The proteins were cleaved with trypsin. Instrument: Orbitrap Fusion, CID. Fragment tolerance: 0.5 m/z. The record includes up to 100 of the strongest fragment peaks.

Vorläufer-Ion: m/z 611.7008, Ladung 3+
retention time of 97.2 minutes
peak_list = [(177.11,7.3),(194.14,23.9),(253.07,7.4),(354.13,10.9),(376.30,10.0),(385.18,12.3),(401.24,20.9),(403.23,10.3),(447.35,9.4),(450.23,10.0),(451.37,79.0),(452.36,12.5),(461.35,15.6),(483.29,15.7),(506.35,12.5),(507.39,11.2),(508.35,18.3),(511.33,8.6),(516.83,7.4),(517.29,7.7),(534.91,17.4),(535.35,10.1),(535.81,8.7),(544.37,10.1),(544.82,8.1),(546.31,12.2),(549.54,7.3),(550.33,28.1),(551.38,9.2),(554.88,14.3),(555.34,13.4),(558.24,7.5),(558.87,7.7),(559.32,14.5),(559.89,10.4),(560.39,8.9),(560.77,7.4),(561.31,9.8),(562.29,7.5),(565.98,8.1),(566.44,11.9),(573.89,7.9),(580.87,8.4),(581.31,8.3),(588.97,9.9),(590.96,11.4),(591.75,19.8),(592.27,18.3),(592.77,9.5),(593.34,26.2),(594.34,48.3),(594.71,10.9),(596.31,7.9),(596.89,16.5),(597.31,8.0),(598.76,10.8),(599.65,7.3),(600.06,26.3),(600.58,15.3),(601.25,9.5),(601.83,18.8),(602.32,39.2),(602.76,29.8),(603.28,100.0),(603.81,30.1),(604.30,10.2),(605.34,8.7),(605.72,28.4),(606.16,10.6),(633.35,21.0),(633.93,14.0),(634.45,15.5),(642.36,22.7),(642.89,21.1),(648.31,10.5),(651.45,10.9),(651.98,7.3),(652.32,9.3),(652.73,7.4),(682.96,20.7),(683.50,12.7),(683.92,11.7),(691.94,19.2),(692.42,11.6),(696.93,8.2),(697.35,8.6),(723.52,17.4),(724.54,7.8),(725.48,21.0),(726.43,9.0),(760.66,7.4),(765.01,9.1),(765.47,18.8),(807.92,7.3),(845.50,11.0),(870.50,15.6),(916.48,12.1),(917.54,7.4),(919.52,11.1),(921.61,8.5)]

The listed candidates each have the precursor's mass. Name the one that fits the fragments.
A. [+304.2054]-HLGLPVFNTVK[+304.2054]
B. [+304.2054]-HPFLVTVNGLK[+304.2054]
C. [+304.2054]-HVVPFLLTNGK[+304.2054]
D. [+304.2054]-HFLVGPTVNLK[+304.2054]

A, namely [+304.2054]-HLGLPVFNTVK[+304.2054]. b and y ions that find a matching peak: 14 for A, 6 for B, 6 for C and 6 for D.

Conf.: 99%
Interpreted peaks: 451.37 is y(1), 550.33 is y(2), 651.45 is y(3), 765.47 is y(4), 506.35 is y(6)++, 554.88 is y(7)++, 555.34 is b(2), 725.48 is b(4), 921.61 is b(6), 461.35 is b(6)++, 534.91 is b(7)++, 642.36 is b(9)++, 691.94 is b(10)++, 602.32 is y(8)-H2O++, 594.34 is b(3)-H2O, 452.36 is y(1) 13C, 551.38 is y(2) 13C, 726.43 is b(4) 13C